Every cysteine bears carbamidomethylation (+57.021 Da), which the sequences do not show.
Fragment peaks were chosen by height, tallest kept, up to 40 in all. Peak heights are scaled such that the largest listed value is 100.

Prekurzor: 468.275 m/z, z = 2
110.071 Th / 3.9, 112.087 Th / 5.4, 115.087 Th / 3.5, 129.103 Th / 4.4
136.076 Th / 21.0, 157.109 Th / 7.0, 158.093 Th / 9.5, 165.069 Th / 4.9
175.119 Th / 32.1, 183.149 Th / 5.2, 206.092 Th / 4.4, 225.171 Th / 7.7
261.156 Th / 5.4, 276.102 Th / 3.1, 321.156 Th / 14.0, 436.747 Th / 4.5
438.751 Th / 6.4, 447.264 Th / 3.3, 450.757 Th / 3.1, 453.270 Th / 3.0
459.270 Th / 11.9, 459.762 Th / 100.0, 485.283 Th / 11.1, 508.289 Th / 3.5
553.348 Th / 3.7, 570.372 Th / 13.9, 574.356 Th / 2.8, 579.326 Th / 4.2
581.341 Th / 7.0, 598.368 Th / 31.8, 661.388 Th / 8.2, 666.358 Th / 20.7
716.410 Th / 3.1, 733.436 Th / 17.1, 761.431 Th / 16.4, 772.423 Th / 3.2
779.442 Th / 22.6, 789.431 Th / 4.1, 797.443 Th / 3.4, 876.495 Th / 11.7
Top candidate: RLSAGLYR (confidence 0.99)
Share of listed intensity explained: 77%
Fragment assignments: {"112.087": "immonium R-NH3", "136.076": "immonium Y", "157.109": "y1-H2O", "158.093": "y1-NH3", "175.119": "y1", "321.156": "y2-NH3", "459.270": "prec-H2O++", "459.762": "prec-NH3++", "485.283": "b5", "508.289": "y4", "570.372": "a6", "579.326": "y5", "581.341": "b6-NH3", "598.368": "b6", "666.358": "y6", "733.436": "a7", "761.431": "b7", "779.442": "y7"}

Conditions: The sample: run type: standard. MS2 fragmentation method: HCD. Source: synthetic peptides.